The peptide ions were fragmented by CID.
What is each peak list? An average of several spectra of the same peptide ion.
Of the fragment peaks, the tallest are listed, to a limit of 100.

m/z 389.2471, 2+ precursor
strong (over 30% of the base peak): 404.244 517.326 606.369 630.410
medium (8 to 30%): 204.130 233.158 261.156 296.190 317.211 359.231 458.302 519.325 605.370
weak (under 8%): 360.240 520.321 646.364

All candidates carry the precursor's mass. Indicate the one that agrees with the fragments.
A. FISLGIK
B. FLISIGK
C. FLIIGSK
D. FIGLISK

Chosen: B (FLISIGK).

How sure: 0.99
Assigned peaks: 204.130 y2 +GK, 317.211 y3 +I, 404.244 y4 +S, 517.326 y5 +I, 630.410 y6 +L, 261.156 b2 +FL, 233.158 a2